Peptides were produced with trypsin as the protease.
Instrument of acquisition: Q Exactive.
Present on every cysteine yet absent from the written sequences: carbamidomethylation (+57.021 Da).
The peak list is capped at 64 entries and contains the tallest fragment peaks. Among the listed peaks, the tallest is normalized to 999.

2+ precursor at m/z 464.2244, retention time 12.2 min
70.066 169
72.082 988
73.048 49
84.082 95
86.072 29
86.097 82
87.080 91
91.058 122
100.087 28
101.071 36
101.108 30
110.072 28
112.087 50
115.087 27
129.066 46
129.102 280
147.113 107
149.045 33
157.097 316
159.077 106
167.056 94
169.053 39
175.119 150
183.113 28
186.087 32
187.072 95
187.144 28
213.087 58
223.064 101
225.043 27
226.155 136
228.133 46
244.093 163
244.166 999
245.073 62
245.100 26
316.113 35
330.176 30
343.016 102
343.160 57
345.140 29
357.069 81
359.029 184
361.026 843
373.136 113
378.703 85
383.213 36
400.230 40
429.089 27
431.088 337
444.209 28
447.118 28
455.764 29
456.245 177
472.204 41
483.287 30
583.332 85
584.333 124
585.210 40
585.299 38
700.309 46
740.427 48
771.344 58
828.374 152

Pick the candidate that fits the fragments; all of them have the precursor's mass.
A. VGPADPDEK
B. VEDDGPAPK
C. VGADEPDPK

C; VGADEPDPK. Matched b and y ions per candidate: 4 for A, 3 for B and 10 for C.

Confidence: secure
Interpreted peaks: 147.113 = y1, 244.166 = y2, 456.245 = y4, 700.309 = y6, 771.344 = y7, 828.374 = y8, 157.097 = b2, 228.133 = b3, 343.160 = b4, 472.204 = b5, 226.155 = y2-H2O, 129.102 = a2, 101.071 = internal GA-CO, 129.066 = internal GA, 213.087 = internal PD, 316.113 = internal ADE, 373.136 = internal GADE, 70.066 = imm(P), 72.082 = imm(V), 84.082 = imm(K-NH3), 101.108 = imm(K)
Another precursor seems to contribute: DAGVTVAHR (2+, m/z 463.25): 175.119 = y1, 187.072 = b2, 244.093 = b3, 383.213 = y3, 444.209 = b5, 583.332 = y5